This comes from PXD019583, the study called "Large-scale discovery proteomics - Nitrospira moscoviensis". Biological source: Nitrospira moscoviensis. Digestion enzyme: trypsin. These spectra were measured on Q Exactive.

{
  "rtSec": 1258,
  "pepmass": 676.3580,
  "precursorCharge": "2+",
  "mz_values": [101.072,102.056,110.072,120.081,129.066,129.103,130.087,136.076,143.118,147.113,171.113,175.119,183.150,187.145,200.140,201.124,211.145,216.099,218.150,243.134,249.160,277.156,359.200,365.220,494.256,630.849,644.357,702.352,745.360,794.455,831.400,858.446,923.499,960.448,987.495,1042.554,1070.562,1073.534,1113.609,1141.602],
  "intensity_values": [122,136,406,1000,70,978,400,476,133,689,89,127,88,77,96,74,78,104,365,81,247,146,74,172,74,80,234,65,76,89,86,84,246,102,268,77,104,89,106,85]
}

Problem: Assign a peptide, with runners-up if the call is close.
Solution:
- M[+15.9949]NVREVLEFAK (confident)

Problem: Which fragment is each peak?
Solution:
ion	m/z
y1+	147.11
y2+	218.15
y3+	365.22
y4+	494.26
b6+	745.36
b7+	858.45
b8+	987.50
y1-H2O+	129.10
y1-NH3+	130.09
y2-H2O+	200.14
y2-NH3+	201.12
b7-CH4SO+	794.46
b8-CH4SO+	923.50
b9-CH4SO+	1070.56
b10-CH4SO+	1141.60
parent-CH4SO++	644.36
E immonium	102.06
F immonium	120.08

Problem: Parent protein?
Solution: Glutamine synthetase (glnA, A0A0K2G9R8), residues 1 to 11.

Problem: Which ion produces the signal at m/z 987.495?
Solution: That peak, m/z 987.495, is b8+: the first 8 residues (MNVREVLE), charge 1+.

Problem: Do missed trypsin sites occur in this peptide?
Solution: After R4; 1 in total.

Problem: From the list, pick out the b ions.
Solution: b6, b7 and b8.